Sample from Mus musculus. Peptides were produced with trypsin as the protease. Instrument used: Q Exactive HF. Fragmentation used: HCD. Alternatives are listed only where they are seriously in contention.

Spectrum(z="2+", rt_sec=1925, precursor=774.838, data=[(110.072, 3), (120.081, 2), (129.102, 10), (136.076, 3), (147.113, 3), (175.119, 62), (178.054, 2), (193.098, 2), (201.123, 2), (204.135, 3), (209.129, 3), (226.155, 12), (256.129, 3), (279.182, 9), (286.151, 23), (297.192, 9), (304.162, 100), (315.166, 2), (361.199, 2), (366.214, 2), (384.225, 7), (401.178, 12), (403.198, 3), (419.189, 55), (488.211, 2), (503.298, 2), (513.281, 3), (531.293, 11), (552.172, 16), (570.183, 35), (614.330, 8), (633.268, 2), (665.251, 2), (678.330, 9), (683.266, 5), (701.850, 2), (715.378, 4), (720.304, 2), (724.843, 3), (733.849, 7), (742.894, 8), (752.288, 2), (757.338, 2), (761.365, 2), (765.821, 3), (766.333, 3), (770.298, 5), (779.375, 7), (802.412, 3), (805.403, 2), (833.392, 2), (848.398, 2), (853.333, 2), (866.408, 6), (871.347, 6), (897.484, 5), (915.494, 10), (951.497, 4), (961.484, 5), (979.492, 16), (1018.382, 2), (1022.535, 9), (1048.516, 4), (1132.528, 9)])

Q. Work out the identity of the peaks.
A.
304.162,y2
175.119,y1
419.189,y3
570.183,y4
286.151,y2-H2O
552.172,y4-H2O
979.492,b9
401.178,y3-H2O
226.155,b2
531.293,b5
915.494,b9-CH4SO
678.330,b6
297.192,b3
279.182,b3-H2O
614.330,b6-CH4SO
779.375,b7
384.225,b4
871.347,y7
866.408,b8
770.298,y6
683.266,y5
961.484,b9-H2O
715.378,b7-CH4SO
951.497,a9
256.129,internal PAS
209.129,b2-NH3
403.198,internal PASF
513.281,b5-H2O
802.412,b8-CH4SO
366.214,b4-H2O
761.365,b7-H2O
848.398,b8-H2O
201.123,internal SI
752.288,y6-H2O
665.251,y5-H2O
503.298,a5
1018.382,y8
853.333,y7-H2O
120.081,imm(F)

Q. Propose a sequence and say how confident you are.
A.
  KPASFM[+15.9949]TSIC[+47.9847]DER (fairly confident)

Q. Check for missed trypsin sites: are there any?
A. None were missed.

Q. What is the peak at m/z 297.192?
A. The signal at m/z 297.192 corresponds to b3, namely the first 3 residues (KPA), charge 1+.